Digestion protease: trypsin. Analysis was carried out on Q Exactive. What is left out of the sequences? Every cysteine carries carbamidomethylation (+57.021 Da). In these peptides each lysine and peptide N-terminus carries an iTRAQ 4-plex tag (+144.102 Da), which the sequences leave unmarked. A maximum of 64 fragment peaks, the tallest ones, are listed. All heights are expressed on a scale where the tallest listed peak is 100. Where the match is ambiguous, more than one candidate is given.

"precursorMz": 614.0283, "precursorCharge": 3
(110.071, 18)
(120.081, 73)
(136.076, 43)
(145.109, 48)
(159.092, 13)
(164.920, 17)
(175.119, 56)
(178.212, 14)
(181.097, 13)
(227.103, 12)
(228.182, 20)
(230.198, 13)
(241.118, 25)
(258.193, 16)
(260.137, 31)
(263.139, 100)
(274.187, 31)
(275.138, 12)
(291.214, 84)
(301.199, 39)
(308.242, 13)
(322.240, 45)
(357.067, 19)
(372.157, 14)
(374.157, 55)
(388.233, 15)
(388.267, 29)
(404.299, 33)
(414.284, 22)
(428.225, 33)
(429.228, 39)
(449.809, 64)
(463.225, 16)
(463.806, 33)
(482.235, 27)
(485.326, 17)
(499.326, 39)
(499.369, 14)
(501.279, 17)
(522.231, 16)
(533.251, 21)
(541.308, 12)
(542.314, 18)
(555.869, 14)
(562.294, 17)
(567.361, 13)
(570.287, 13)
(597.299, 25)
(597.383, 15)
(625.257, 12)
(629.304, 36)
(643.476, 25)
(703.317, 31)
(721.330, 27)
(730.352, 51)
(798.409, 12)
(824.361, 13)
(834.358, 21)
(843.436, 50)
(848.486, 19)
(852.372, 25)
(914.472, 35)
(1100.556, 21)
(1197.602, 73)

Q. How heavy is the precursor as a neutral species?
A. Neutral mass = 3 × (m/z − 1.00728) = 1839.063 Da.

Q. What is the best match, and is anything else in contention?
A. LLKPWALTFSYGR - high, 99%

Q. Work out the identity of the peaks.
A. {"imm F": 120.081, "y10": 1197.602, "y1": 175.119, "y6": 730.352, "y7": 843.436, "intact tag": 145.109, "b3++": 322.240, "imm Y": 136.076, "b6++": 499.326, "y5": 629.304, "y8": 914.472, "b5++": 463.806, "y4": 482.235, "b3": 643.476, "y9": 1100.556, "b1": 258.193, "b8-H2O++": 597.383, "b7++": 555.869, "imm W": 159.092, "a1": 230.198}

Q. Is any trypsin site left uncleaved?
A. Zero missed sites.

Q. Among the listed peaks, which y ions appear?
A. y1, y4, y5, y6, y7, y8, y9 and y10.

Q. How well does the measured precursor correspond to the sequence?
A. Calc. m/z 614.0290, error -1.1 ppm.

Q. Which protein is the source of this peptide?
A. Fructose-bisphosphate aldolase A (Aldoa, P05064), residues 292 to 304 (other genes whose proteins hold it: 2).